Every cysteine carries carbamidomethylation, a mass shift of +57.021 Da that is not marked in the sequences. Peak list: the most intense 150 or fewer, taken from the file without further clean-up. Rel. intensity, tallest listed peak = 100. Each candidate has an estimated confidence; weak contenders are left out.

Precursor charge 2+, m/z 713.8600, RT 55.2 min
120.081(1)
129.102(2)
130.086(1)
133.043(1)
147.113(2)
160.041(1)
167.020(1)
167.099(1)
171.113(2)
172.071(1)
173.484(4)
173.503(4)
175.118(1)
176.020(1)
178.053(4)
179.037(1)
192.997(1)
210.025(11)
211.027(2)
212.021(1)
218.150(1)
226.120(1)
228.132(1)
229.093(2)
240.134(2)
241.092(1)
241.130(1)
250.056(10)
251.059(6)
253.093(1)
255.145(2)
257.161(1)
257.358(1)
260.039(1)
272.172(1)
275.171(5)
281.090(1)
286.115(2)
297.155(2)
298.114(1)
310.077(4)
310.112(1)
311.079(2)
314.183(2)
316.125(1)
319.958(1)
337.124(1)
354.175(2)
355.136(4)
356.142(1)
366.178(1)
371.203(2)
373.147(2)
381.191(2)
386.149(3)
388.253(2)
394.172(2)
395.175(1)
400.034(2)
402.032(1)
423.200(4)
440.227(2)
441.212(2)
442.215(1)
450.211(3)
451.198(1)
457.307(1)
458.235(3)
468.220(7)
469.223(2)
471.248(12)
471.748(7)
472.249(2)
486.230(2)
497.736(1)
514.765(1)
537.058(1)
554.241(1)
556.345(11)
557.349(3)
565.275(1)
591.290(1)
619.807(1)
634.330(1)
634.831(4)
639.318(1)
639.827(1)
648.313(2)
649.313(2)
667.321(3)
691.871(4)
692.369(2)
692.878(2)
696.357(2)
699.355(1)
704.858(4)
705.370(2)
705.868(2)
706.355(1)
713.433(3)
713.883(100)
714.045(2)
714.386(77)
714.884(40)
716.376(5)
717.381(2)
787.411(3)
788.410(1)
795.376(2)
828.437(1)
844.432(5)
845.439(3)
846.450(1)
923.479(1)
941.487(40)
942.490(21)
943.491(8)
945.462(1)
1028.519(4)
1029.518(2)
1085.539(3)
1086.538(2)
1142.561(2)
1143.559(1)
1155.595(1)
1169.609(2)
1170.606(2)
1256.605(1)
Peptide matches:
1. LGGGGGSPGACPALGAK - very high, 99%
PTMs: only the fixed ones | Molecular formula: C59H99N19O20S | Precursor mass error: +1.4 ppm | Explained intensity: 34% | Bonds covered: 14 of 16 | Protein match: Reticulon-3 (Rtn3, Q9ES97) | Observed mass: 1425.705 Da | Specificity: one end was not made by the enzyme
Ions assigned:
129.10	y1-H2O
130.09	y1-NH3
133.04	immonium C(cam)
147.11	y1
171.11	b2
172.07	int GGG
218.15	y2
226.12	int PGA
228.13	b3
229.09	int GGGG
257.16	y3-H2O
275.17	y3
381.19	b6-H2O
386.15	int PGAC
388.25	y4
442.22	int CPAL
458.24	a7
468.22	b7-H2O
469.22	b7-H2O M+1
471.25	y10²⁺
471.75	y10²⁺ M+1
472.25	y10²⁺ M+2
486.23	b7
514.77	y11²⁺
554.24	int PGACPA
556.35	y6
557.35	y6 M+1
565.28	b8-H2O
591.29	y14-H2O²⁺
619.81	y15-H2O²⁺
648.31	y16-H2O²⁺
699.36	y7-NH3
704.86	prec-H2O²⁺
716.38	y7
717.38	y7 M+1
787.41	y8
788.41	y8 M+1
844.43	y9
845.44	y9 M+1
846.45	y9 M+2
941.49	y10
942.49	y10 M+1
943.49	y10 M+2
1028.52	y11
1029.52	y11 M+1
1085.54	y12
1086.54	y12 M+1
1142.56	y13
1143.56	y13 M+1
1256.61	y15

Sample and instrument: Species sampled: Mus musculus. Protease for the digest: trypsin. MS2 spectra: HCD, acquired on Orbitrap Fusion Lumos.